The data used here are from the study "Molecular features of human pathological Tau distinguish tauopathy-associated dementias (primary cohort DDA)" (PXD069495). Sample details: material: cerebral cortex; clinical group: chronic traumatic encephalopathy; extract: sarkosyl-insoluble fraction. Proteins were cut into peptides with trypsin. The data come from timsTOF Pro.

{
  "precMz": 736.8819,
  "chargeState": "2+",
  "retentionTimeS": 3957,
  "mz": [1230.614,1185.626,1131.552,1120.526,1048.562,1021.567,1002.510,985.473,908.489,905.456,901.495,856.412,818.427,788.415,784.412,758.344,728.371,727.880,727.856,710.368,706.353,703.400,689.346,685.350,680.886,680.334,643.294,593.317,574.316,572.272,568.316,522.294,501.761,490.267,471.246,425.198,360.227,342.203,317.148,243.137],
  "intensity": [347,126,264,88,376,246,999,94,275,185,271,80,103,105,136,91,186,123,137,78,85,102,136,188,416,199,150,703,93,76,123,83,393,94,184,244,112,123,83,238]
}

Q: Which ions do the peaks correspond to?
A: 574.316 = y5, 689.346 = y6, 788.415 = y7, 901.495 = y8, 1048.562 = y9, 1185.626 = y10, 593.317 = y10(2+), 680.334 = y11(2+), 425.198 = b3, 572.272 = b4, 685.350 = b5, 784.412 = b6, 727.880 = precursor-H2O(2+), 728.371 = precursor-NH3(2+), 360.227 = int(FIV)

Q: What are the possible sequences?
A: LC[Propionamide]HFIVDELNAK (99%)

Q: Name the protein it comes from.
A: Beta-soluble NSF attachment protein (NAPB, Q9H115), residues 211 to 222.

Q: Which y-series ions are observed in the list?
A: y5, y6, y7, y8, y9, y10 and y11.

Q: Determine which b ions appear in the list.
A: b3, b4, b5 and b6.